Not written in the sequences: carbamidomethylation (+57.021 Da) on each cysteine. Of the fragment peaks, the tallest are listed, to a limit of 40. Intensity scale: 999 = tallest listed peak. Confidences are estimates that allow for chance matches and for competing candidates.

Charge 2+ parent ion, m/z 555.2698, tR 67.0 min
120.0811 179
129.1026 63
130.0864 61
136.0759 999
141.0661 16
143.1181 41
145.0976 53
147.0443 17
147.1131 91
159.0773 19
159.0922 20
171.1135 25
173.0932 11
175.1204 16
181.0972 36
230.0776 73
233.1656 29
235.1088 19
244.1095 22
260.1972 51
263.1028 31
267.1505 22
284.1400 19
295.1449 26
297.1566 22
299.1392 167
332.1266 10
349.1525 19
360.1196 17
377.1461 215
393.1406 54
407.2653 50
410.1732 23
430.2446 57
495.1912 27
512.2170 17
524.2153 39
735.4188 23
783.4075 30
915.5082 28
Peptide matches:
  YYNDFFIK (probable, 95%)
PTMs: none | Error: +1.9 ppm | Explained intensity: 80% | Taxon: Treponema denticola | Order taken from the database: N3-F5
Fragment assignments: Imm-F 120.08, y1-H2O 129.10, y1-NH3 130.09, Imm-Y 136.08, y1 147.11, ND internal 230.08, DF-CO internal 235.11, y2 260.20, DF internal 263.10, FF-CO internal 267.15, FF internal 295.14, a2 299.14, NDF internal 377.15, YND internal 393.14, y3 407.27, DFF internal 410.17, NDFF internal 524.22, y6 783.41

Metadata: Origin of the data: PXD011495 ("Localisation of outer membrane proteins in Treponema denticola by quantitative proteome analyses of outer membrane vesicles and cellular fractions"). The sample derives from Treponema denticola ATCC 35405. Conditions of this sample: strain: ATCC 35405. Proteins were digested with trypsin. For these measurements the instrument was Q Exactive and fragmentation was done by HCD.